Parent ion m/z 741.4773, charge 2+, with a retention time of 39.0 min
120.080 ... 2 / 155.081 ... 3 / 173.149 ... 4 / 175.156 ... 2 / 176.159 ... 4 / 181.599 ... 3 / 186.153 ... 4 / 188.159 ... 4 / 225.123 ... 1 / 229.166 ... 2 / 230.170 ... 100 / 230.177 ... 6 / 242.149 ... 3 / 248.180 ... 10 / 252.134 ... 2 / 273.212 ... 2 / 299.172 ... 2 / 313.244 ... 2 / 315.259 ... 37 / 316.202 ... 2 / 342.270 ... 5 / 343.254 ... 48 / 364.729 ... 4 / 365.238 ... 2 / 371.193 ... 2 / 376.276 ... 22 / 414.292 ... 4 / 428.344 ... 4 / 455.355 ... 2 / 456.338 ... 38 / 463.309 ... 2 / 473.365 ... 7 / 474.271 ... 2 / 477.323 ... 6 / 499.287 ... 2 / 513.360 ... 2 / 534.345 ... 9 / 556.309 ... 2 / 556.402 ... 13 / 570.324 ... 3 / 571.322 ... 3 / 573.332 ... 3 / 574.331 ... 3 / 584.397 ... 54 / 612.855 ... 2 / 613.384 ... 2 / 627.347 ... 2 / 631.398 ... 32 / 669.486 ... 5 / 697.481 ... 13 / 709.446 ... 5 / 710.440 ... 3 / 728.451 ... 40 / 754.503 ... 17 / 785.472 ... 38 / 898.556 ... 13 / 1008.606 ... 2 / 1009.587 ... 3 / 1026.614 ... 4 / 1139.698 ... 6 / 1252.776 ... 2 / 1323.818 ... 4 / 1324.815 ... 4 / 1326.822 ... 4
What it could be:
1. [TMT6plex]-ILQLGPPGTK[TMT6plex] 99%
PTMs: a TMT 6/10/11-plex tag on the N-terminus and a TMT 6/10/11-plex tag on K10; Elemental formula: C63[13C]8H122N14[15N]2O17; Bonds covered: 9 of 9; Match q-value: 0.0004; Order not fixed by the main ion series: none
Labelled peaks: [(155.081, "internal GP"), (230.170, "intact tag"), (242.149, "internal LQ"), (252.134, "internal GPP"), (299.172, "internal QLG"), (315.259, "a1"), (343.254, "b1"), (364.729, "y5²⁺"), (376.276, "y1"), (428.344, "a2"), (456.338, "b2"), (477.323, "y2"), (534.345, "y3"), (556.402, "a3"), (584.397, "b3"), (613.384, "y4-H2O"), (631.398, "y4"), (669.486, "a4"), (697.481, "b4"), (710.440, "y5-H2O"), (728.451, "y5"), (754.503, "b5"), (785.472, "y6"), (898.556, "y7"), (1008.606, "y8-H2O"), (1009.587, "y8-NH3"), (1026.614, "y8"), (1139.698, "y9")]

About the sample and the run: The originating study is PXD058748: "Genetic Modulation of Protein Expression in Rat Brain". Sampled organism(s): Rattus norvegicus. Experimental condition: material: whole brain. Proteins were proteolysed with trypsin. Tandem mass spectra were obtained on Orbitrap Fusion by means of HCD fragmentation.